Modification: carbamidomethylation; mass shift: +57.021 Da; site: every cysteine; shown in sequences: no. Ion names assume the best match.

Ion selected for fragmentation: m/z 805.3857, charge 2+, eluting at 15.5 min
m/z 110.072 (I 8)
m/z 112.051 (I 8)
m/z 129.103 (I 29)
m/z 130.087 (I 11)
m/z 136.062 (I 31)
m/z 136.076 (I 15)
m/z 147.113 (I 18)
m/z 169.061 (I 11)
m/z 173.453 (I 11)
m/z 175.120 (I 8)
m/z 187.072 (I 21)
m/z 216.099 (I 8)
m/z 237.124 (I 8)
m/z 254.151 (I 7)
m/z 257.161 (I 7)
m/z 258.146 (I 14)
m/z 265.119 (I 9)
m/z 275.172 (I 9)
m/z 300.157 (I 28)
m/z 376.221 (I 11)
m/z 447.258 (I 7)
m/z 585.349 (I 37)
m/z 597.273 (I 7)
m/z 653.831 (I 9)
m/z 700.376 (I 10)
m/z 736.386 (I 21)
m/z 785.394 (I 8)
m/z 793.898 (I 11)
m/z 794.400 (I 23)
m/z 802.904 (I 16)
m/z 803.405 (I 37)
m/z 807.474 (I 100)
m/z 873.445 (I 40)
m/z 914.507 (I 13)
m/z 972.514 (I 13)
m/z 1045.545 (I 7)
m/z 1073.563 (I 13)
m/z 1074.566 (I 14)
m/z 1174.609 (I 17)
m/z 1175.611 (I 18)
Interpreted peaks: 147.113: y1, 585.349: y5, 700.376: y6, 914.507: y8, 1045.545: y9, 265.119: b2, 129.103: y1-H2O, 130.087: y1-NH3, 237.124: a2, 136.076: immonium Y
Best candidate: YTGDQMTLDGPQRK
Probability correct: 85%
Could also be: none close
Theoretical neutral mass: 1608.7566 Da
Backbone bonds with an ion: 6 of 13
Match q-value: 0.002
Specificity: one end was not made by the enzyme

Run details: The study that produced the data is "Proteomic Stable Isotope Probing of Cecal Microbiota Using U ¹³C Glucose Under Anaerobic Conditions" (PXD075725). Recorded for this sample: organism: mouse cecal microbiota; treatment: 100% U-13C glucose labelling; medium: deoxygenated M9 medium with 0.3 g/L sodium thioglycolate; setting: anaerobic incubation. Digest: trypsin. Acquisition details: instrument Orbitrap Fusion Lumos, fragmentation HCD.